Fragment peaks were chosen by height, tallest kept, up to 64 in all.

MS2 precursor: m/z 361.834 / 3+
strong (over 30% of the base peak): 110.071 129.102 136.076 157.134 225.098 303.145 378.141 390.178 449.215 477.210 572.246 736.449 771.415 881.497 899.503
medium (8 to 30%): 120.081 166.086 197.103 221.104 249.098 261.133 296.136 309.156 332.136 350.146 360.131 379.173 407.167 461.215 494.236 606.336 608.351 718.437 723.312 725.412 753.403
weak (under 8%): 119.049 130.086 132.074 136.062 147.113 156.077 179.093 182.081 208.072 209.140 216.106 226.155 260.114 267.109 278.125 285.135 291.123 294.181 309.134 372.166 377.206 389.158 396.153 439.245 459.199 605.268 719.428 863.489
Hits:
1) EEHVQASHF (0.95)
Elemental formula: C47H66N14O16
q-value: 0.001
Protein: E3 ubiquitin-protein ligase MARCHF6 (MARCHF6, O60337)
Position in protein: 322-330
Observed mass: 1082.480 Da
Ion assignments: 110.071 imm(H); 120.081 imm(F); 166.086 y1; 278.125 internal ASH-H2O; 285.135 y2-H2O; 296.136 internal ASH; 303.145 y2; 372.166 y3-H2O; 378.141 b3-H2O; 390.178 y3; 396.153 b3; 461.215 y4; 477.210 b4-H2O; 494.236 internal EHVQ; 572.246 y5-NH3; 605.268 b5-H2O

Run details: The analysed material came from Homo sapiens. Sample conditions: material: primary tumor tissue (sigmoid colon); clinical group: colon adenocarcinoma; extract: HLA class I peptides (W6/32 immunoprecipitation). No protease was added before measurement. The experiment used Orbitrap Ascend as its mass spectrometer.